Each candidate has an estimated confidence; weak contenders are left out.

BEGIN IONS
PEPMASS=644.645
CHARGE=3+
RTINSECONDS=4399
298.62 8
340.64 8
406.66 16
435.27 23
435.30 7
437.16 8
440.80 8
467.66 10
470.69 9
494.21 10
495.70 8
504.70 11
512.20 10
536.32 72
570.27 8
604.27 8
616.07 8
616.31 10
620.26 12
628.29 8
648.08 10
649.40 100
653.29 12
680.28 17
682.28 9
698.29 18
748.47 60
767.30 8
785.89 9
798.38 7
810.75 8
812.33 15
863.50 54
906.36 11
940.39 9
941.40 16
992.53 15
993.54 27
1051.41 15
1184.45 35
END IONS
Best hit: TGEHSWNQEDVLTFLR
Estimated probability: 99%
Calculated monoisotopic mass: 1930.9173 Da | Share of listed intensity explained: 67% | Cleavages seen: 9 of 15 | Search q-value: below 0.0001 | Precursor neutral mass: 1930.913 Da
What each peak is: b6-H2O++ at 340.64, b7++ at 406.66, y3+ at 435.27, b8++ at 470.69, b5+ at 512.20, y4+ at 536.32, y5+ at 649.40, b6-H2O+ at 680.28, b6+ at 698.29, y6+ at 748.47, b7+ at 812.33, y7+ at 863.50, b8+ at 940.39, y8+ at 992.53, b9-H2O+ at 1051.41, b10+ at 1184.45

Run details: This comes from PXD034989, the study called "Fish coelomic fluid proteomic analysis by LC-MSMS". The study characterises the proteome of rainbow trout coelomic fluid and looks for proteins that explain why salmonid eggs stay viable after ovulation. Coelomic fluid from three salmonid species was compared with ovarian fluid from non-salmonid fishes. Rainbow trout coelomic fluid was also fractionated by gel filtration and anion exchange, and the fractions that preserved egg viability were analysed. The peptides result from digestion with trypsin. Instrument = timsTOF Pro.